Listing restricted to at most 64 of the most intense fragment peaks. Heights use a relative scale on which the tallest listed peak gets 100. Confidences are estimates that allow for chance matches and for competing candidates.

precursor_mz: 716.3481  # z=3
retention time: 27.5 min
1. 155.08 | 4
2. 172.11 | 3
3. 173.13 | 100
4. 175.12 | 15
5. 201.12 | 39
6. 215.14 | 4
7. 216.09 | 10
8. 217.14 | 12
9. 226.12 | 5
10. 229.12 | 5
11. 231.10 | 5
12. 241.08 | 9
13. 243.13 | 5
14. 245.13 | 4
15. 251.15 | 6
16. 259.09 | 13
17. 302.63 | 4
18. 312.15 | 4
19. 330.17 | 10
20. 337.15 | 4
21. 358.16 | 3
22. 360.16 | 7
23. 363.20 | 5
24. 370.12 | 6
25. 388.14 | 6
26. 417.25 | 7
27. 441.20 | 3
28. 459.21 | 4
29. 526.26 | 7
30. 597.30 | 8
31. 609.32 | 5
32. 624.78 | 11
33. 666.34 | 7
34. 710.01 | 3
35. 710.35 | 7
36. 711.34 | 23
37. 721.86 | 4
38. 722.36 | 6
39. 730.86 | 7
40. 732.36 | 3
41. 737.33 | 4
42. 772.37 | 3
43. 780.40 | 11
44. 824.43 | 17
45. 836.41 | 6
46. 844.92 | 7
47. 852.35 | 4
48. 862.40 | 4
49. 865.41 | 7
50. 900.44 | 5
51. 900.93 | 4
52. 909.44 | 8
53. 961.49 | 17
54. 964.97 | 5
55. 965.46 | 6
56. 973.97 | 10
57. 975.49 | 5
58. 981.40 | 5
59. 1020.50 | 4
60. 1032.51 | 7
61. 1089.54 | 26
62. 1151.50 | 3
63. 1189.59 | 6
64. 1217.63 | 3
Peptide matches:
  SLEEEVENKGAHLNAYTSR 0.99
Modifications: none
Theoretical neutral mass: 2146.0291 Da
Precursor mass error: -3.1 ppm
Share of listed intensity explained: 79%
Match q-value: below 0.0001
Organism: Echinococcus multilocularis
Neutral mass: 2146.022 Da
Labelled peaks:
173.13 a2
201.12 b2
1089.54 y10
711.34 y6
961.49 y8
824.43 y7
175.12 y1
259.09 internal EE
780.40 y14(2+)
330.17 b3
973.97 y17(2+)
241.08 internal EE-18
909.44 y16(2+)
597.30 y5
1032.51 y9
526.26 y4
666.34 y12(2+)
844.92 y15(2+)
730.86 y13(2+)
710.35 prec-18(3+)
370.12 internal EEE-18
251.15 internal HL
722.36 y13-17(2+)
388.14 internal EEE
965.46 y17-17(2+)
836.41 y15-17(2+)
609.32 y11(2+)
363.20 y3
243.13 internal LE
964.97 y17-18(2+)
231.10 internal EE-28
900.44 y16-18(2+)
229.12 internal EV
215.14 internal LE-28
312.15 b3-18
459.21 b4
721.86 y13-18(2+)
900.93 y16-17(2+)
1217.63 y11
358.16 internal EEV
441.20 b4-18

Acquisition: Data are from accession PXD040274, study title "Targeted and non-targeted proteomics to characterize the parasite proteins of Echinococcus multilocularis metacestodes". Sampled organism(s): Echinococcus multilocularis. Sample details: material: metacestode vesicle tissue; method: nanoLC C18, Q Exactive, data-dependent label-free. The enzyme used for digestion was trypsin. Peptide fragmentation: HCD.